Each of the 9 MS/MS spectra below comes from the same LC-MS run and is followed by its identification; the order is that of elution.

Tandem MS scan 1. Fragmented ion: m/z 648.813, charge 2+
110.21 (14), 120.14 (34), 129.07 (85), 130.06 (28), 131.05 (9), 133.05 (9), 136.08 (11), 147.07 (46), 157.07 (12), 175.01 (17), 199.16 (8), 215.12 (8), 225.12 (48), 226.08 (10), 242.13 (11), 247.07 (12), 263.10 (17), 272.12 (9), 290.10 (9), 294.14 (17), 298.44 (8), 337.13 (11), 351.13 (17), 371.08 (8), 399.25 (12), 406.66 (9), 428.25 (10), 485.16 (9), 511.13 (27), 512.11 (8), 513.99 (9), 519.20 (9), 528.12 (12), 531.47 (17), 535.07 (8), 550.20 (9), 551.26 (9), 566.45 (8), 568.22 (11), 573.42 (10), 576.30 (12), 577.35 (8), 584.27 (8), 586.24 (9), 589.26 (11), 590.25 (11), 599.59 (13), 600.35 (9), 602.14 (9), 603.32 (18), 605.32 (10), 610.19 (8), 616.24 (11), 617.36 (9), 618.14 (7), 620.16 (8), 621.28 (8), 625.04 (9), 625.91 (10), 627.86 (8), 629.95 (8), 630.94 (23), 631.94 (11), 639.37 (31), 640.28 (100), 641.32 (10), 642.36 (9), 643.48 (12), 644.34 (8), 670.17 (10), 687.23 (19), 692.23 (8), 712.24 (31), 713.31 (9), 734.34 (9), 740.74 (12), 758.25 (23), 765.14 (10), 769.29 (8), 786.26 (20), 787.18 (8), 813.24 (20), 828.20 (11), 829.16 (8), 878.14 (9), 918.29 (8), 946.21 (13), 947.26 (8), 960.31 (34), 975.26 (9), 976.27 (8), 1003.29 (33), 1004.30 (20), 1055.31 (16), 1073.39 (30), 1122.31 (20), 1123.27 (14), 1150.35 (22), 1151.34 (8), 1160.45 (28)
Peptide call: RLEC[+57.0215]QVC[+57.0215]GFK
ID confidence: secure, 99%
Marked peaks:
147.07 → y1
294.14 → y2
351.13 → y3
511.13 → y4
610.19 → y5
399.25 → b3
687.23 → b5
786.26 → b6
1003.29 → b8
1150.35 → b9
670.17 → b5-NH3
769.29 → b6-NH3
129.07 → a1
242.13 → a2
371.08 → a3
918.29 → a7
639.37 → parent-H2O^2
120.14 → imm(F)
512.11 → y4 13C
787.18 → b6 13C
1004.30 → b8 13C
1151.34 → b9 13C

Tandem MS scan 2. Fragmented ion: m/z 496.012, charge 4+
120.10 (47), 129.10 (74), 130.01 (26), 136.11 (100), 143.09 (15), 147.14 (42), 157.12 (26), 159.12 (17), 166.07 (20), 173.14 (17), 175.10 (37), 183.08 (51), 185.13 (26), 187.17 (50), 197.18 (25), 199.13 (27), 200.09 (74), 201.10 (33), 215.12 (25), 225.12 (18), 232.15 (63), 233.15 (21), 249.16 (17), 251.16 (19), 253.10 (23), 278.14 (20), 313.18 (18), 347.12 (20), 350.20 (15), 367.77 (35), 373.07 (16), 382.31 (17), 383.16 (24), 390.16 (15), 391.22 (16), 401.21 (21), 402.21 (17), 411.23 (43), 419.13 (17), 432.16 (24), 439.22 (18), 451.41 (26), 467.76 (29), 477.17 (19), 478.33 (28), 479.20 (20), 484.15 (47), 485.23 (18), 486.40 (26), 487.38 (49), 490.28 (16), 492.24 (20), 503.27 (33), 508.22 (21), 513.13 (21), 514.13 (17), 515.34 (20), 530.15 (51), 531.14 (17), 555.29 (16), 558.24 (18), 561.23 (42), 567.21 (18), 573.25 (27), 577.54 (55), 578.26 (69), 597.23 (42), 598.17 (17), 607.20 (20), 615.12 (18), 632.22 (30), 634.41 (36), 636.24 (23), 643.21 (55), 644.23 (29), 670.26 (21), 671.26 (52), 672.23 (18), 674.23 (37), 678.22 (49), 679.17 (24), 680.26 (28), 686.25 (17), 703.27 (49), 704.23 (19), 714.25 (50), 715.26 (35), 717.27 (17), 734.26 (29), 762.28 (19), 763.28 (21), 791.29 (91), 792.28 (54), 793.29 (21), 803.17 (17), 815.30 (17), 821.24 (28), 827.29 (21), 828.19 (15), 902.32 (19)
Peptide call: KGESQLALYGLSHIHDGR
ID confidence: secure, 99%
Marked peaks:
175.10 → y1
232.15 → y2
347.12 → y3
484.15 → y4
597.23 → y5
734.26 → y6
821.24 → y7
578.26 → y10^2
634.41 → y11^2
530.15 → b5
643.21 → b6
714.25 → b7
827.29 → b8
136.11 → imm(Y)
485.23 → y4 13C
531.14 → b5 13C
598.17 → y5 13C
644.23 → b6 13C

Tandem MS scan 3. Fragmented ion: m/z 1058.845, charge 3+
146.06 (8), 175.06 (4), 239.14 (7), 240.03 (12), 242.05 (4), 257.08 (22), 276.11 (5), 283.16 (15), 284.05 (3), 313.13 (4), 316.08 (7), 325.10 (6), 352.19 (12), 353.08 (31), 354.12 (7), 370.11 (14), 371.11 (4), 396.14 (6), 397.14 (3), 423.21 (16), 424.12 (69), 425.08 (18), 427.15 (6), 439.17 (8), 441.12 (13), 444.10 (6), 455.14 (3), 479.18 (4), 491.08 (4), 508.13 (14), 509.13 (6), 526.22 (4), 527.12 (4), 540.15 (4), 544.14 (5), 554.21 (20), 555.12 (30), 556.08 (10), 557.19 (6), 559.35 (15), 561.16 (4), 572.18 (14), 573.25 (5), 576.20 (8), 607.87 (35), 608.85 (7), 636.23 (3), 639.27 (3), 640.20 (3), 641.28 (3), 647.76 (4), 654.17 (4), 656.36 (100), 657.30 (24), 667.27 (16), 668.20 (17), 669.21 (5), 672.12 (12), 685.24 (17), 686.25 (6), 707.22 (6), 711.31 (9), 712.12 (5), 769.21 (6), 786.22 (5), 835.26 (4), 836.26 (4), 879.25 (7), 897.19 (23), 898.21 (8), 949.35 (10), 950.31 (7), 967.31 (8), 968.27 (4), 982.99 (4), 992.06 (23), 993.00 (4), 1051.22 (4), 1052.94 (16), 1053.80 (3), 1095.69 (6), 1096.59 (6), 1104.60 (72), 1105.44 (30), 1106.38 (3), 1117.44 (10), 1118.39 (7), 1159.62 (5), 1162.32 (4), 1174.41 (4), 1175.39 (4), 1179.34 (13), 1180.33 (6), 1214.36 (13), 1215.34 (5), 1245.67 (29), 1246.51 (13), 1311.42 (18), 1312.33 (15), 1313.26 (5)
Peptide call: QQLAMLPGQPGAPSGSGSAQPPPGQQMHYTR
ID confidence: secure, 99%
Marked peaks:
175.06 → y1
276.11 → y2
439.17 → y3
576.20 → y4
707.22 → y5
835.26 → y6
1117.44 → y9
559.35 → y9^2
1214.36 → y10
607.87 → y10^2
1311.42 → y11
656.36 → y11^2
992.06 → y19^2
1104.60 → y22^2
1245.67 → y25^2
257.08 → b2
370.11 → b3
441.12 → b4
572.18 → b5
685.24 → b6
240.03 → b2-NH3
352.19 → b3-H2O
353.08 → b3-NH3
423.21 → b4-H2O
424.12 → b4-NH3
554.21 → b5-H2O
555.12 → b5-NH3
667.27 → b6-H2O
668.20 → b6-NH3
949.35 → b9-H2O
1052.94 → parent-H2O^3
371.11 → b3 13C
425.08 → b4-NH3 13C
556.08 → b5-NH3 13C
573.25 → b5 13C
669.21 → b6-NH3 13C
686.25 → b6 13C
950.31 → b9-H2O 13C
1118.39 → y9 13C
1215.34 → y10 13C
1312.33 → y11 13C

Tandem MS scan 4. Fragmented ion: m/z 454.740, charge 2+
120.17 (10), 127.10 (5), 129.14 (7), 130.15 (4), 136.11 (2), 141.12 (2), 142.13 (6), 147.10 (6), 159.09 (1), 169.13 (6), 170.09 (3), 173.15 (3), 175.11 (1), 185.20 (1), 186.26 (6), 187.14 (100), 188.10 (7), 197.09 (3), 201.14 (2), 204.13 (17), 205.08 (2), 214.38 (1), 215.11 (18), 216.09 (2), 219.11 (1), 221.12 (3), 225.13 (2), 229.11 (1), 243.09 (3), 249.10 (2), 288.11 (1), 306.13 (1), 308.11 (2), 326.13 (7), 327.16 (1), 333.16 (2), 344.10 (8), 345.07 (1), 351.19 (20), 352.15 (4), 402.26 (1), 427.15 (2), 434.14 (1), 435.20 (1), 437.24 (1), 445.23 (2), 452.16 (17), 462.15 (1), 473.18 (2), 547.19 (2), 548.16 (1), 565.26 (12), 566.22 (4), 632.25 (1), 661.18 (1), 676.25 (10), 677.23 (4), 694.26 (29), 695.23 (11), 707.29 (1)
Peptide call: DVELTFGK
ID confidence: secure, 99%
Marked peaks:
147.10 → y1
204.13 → y2
351.19 → y3
452.16 → y4
565.26 → y5
694.26 → y6
215.11 → b2
344.10 → b3
129.14 → y1-H2O
676.25 → y6-H2O
197.09 → b2-H2O
326.13 → b3-H2O
187.14 → a2
120.17 → imm(F)
352.15 → y3 13C
566.22 → y5 13C
695.23 → y6 13C

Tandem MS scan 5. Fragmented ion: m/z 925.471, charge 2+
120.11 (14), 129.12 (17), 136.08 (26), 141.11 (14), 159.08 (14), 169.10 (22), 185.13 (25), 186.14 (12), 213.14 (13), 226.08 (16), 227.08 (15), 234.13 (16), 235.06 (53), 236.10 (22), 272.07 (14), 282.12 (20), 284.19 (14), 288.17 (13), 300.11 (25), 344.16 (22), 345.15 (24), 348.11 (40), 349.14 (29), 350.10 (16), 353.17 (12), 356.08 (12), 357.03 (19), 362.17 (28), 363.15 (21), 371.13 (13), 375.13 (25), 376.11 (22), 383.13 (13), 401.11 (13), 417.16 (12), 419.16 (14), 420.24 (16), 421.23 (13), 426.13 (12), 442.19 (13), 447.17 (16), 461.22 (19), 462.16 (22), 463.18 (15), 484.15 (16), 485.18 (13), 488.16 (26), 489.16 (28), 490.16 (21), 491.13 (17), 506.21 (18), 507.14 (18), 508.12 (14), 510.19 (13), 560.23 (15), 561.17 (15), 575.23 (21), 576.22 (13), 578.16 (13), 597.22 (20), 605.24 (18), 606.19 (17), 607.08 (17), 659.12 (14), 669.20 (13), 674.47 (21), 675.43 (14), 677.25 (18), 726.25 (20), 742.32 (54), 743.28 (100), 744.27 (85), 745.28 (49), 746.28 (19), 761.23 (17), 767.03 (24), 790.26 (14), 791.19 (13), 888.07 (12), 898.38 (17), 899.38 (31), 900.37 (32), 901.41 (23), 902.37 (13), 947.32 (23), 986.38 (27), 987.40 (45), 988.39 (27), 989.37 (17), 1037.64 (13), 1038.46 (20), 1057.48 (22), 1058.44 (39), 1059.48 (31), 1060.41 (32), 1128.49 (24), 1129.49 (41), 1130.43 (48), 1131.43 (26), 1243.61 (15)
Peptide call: IWTFELIDAGEGAAQTK
ID confidence: secure, 99%
Marked peaks:
447.17 → y4
575.23 → y6
761.23 → y8
947.32 → y10
1060.41 → y11
300.11 → b2
401.11 → b3
677.25 → b5
790.26 → b6
129.12 → y1-H2O
282.12 → b2-H2O
383.13 → b3-H2O
1128.49 → b10-H2O
272.07 → a2
120.11 → imm(F)
159.08 → imm(W)

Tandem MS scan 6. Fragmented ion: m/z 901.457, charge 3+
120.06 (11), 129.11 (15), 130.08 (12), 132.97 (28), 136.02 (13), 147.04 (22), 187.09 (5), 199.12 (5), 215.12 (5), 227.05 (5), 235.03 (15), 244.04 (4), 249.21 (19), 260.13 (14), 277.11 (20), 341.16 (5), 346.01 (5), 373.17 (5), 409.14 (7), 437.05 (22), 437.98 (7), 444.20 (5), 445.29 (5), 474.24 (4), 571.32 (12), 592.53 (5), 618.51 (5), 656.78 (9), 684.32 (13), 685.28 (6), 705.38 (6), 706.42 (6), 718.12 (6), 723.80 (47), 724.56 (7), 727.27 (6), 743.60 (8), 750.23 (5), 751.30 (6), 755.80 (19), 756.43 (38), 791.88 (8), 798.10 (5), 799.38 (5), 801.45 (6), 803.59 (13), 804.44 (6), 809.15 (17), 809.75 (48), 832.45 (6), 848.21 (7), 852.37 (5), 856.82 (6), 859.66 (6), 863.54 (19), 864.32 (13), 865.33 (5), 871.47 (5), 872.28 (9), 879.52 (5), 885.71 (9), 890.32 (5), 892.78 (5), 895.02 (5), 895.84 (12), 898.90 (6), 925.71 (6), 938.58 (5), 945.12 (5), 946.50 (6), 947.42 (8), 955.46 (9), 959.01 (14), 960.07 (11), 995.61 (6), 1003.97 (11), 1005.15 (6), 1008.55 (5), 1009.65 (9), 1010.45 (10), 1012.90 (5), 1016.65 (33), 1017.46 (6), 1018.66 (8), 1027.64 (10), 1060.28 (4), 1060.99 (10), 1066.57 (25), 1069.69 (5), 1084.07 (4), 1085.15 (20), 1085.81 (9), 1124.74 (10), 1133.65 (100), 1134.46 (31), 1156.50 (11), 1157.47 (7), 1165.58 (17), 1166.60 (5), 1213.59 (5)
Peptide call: LYC[+57.0215]PHDFSQLEEIRDDLPTLLK
ID confidence: secure, 99%
Marked peaks:
147.04 → y1
260.13 → y2
373.17 → y3
187.09 → y3^2
474.24 → y4
571.32 → y5
684.32 → y6
799.38 → y7
656.78 → y11^2
885.71 → y15^2
959.01 → y16^2
1016.65 → y17^2
1085.15 → y18^2
723.80 → y18^3
1133.65 → y19^2
756.43 → y19^3
809.75 → y20^3
277.11 → b2
437.05 → b3
1010.45 → b16^2
1066.57 → b17^2
129.11 → y1-H2O
1124.74 → y19-H2O^2
1156.50 → b19-H2O^2
409.14 → a3
1165.58 → b19^2 or y10-H2O
120.06 → imm(F)
136.02 → imm(Y)
437.98 → b3 13C
685.28 → y6 13C

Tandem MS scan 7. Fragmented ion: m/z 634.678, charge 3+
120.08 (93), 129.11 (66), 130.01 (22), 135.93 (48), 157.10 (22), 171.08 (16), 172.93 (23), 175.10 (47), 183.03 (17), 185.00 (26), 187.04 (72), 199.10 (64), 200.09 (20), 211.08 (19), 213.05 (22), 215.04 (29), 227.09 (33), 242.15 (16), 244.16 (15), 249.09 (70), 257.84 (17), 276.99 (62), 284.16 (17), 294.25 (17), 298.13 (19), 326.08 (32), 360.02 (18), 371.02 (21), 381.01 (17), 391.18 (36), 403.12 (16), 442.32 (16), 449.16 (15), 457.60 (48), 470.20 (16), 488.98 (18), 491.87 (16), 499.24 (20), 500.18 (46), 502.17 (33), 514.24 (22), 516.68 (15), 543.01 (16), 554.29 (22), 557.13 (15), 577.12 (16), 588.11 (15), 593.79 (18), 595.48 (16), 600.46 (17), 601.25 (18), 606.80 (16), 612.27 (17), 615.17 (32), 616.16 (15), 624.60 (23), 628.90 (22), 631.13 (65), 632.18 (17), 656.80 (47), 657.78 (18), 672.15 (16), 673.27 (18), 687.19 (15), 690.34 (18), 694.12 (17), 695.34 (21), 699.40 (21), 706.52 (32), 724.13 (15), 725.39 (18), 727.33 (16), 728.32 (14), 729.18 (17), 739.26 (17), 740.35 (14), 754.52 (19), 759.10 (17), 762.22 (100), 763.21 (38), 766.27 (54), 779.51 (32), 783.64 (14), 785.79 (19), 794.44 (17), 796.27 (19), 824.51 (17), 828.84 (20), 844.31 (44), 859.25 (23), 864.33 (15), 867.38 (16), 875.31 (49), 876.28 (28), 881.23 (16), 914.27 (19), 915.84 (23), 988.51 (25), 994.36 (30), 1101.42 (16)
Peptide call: ALKDVC[+57.0215]INLLMEVLDR
ID confidence: secure, 99%
Marked peaks:
175.10 → y1
403.12 → y3
502.17 → y4
631.13 → y5
762.22 → y6
875.31 → y7
988.51 → y8
859.25 → y14^2
915.84 → y15^2
185.00 → b2
687.19 → b6
914.27 → b8
457.60 → b8^2
514.24 → b9^2
864.33 → b15^2
499.24 → a5
157.10 → b3^2 or a2
632.18 → y5 13C
763.21 → y6 13C
876.28 → y7 13C

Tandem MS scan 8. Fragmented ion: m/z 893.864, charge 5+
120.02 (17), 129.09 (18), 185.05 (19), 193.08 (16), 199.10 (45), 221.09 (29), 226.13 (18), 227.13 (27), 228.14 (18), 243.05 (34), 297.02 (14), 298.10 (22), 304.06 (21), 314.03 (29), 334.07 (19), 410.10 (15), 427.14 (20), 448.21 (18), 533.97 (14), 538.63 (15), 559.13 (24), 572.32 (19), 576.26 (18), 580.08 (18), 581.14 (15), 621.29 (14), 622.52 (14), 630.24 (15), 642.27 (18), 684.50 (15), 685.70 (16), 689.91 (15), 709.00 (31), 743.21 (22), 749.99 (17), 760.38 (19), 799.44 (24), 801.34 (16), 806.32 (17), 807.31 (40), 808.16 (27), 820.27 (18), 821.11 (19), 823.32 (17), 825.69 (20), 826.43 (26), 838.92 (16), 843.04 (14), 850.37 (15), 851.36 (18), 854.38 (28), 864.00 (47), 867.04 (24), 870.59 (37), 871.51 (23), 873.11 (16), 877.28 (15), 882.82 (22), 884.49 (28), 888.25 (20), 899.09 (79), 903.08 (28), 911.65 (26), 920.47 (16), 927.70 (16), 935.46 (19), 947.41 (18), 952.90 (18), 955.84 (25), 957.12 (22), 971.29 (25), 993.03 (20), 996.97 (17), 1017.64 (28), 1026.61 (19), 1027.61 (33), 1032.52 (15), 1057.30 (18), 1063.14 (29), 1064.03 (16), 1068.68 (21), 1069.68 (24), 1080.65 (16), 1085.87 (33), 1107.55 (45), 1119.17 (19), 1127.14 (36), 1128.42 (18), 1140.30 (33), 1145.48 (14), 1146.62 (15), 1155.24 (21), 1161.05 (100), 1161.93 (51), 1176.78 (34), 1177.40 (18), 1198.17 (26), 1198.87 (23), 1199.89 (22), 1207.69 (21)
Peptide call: GYINQALILC[+57.0215]DGM[+15.9949]LEHLGVVEANLVIHTTLPELNKFEER
ID confidence: secure, 99%
Marked peaks:
304.06 → y2
580.08 → y4
935.46 → y7
864.00 → y14^2
1127.14 → y19^2
1176.78 → y20^2
1161.05 → y30^3
221.09 → b2
334.07 → b3
448.21 → b4
576.26 → b5
760.38 → b7
1146.62 → b10
193.08 → a2
1107.55 → b20^2 or y29^3
120.02 → imm(F)

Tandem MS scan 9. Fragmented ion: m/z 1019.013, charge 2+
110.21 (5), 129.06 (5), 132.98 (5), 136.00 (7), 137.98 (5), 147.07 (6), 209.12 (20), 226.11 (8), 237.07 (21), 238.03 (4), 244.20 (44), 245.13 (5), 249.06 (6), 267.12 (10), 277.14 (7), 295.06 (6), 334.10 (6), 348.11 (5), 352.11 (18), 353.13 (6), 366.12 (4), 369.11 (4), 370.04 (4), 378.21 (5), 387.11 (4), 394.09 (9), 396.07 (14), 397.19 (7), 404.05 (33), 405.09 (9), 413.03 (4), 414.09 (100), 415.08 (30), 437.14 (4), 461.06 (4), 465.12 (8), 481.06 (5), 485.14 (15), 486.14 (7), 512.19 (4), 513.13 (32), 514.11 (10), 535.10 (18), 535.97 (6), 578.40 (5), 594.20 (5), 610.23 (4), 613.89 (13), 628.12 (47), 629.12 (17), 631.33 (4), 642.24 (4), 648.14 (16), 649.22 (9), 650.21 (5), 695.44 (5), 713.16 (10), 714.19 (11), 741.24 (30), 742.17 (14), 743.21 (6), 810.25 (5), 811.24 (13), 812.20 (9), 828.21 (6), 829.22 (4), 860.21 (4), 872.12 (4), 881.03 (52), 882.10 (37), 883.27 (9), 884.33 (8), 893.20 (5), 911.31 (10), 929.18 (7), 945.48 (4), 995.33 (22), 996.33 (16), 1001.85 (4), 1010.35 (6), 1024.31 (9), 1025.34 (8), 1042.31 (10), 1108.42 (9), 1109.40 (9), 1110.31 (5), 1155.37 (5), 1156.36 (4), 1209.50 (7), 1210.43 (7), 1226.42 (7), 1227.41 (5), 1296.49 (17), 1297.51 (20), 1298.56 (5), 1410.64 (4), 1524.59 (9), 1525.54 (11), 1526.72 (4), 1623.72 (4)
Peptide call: FEHVDISTIIAYLMC[+57.0215]PK
ID confidence: secure, 99%
Marked peaks:
147.07 → y1
244.20 → y2
404.05 → y3
535.10 → y4
648.14 → y5
811.24 → y6
995.33 → y8
1108.42 → y9
1209.50 → y10
1296.49 → y11
1524.59 → y13
1623.72 → y14
881.03 → y15^2
945.48 → y16^2
414.09 → b3
513.13 → b4
628.12 → b5
741.24 → b6
828.21 → b7
929.18 → b8
465.12 → b8^2
1042.31 → b9
1155.37 → b10
1226.42 → b11
613.89 → b11^2
129.06 → y1-H2O
226.11 → y2-H2O
387.11 → y3-NH3
396.07 → b3-H2O
610.23 → b5-H2O
810.25 → b7-H2O
911.31 → b8-H2O
1024.31 → b9-H2O
249.06 → a2
485.14 → a4
713.16 → a6
136.00 → imm(Y)
405.09 → y3 13C
415.08 → b3 13C
514.11 → b4 13C
535.97 → y4 13C
629.12 → b5 13C
742.17 → b6 13C
996.33 → y8 13C
1156.36 → b10 13C
1210.43 → y10 13C
1227.41 → b11 13C
1525.54 → y13 13C

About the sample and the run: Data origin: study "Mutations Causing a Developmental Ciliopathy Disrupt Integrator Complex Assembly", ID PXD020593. Species listed for the study: Drosophila melanogaster and Homo sapiens. The enzyme used for digestion was trypsin. Recorded on Orbitrap Fusion. The fragment scans are low resolution (about ±0.5 m/z).